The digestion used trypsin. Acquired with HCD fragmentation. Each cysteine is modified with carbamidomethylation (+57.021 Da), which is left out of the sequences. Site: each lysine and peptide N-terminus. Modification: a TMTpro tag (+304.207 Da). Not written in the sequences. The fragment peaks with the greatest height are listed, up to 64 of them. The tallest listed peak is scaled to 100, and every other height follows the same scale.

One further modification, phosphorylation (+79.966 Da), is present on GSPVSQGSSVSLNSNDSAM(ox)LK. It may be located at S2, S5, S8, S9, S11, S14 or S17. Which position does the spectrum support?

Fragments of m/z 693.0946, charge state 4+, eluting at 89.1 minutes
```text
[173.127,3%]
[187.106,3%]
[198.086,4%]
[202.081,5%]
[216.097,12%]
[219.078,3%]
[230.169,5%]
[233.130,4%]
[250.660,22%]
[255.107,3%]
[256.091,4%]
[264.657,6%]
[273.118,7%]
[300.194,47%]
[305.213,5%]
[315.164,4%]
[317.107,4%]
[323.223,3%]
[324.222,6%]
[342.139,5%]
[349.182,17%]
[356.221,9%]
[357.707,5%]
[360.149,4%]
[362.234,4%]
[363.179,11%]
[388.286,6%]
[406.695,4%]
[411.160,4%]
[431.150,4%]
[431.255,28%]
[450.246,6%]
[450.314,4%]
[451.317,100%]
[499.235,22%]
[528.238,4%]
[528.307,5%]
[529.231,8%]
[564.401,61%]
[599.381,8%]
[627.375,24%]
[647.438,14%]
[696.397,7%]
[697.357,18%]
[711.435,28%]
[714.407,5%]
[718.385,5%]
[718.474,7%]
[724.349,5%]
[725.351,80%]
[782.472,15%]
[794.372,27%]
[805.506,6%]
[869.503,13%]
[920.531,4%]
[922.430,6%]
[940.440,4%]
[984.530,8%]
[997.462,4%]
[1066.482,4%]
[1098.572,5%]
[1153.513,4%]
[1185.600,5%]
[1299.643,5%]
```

On the basis of b2 at 529.231 and b4 at 725.351, the site that fits is S2, not S5. Evidence: b2 at 529.231, b4 at 725.351 and b7 at 997.462. Fits S2. Does not fit S8. What is seen for b2 at 529.231, b4 at 725.351 and b7 at 997.462 fits S2 and does not fit S9. The modification lies on S2, hence GS(ph)PVSQGSSVSLNSNDSAM(ox)LK.

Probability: 99%
Fragment annotation: 451.317 = y1 | 564.401 = y2 | 711.435 = y3 | 356.221 = y3 2+ | 782.472 = y4 | 869.503 = y5 | 984.530 = y6 | 1098.572 = y7 | 1185.600 = y8 | 1299.643 = y9 | 362.234 = b1 | 529.231 = b2 | 725.351 = b4 | 940.440 = b6 | 997.462 = b7 | 647.438 = y3-CH4SO | 324.222 = y3-CH4SO 2+ | 718.474 = y4-CH4SO | 805.506 = y5-CH4SO | 920.531 = y6-CH4SO | 431.255 = b2-H3PO4 | 528.307 = b3-H3PO4 | 627.375 = b4-H3PO4 | 714.407 = b5-H3PO4 | 794.372 = b5-H2O | 922.430 = b6-H2O | 1066.482 = b8-H2O | 1153.513 = b9-H2O | 697.357 = a4 | 187.106 = int VS | 198.086 = int SQ-H2O | 202.081 = int NS | 216.097 = int SQ | 219.078 = int AM(ox) | 255.107 = int SQG-H2O | 273.118 = int SQG | 315.164 = int VSQ | 317.107 = int SND | 360.149 = int SQGS | 431.150 = int NSND | 305.213 = tag ion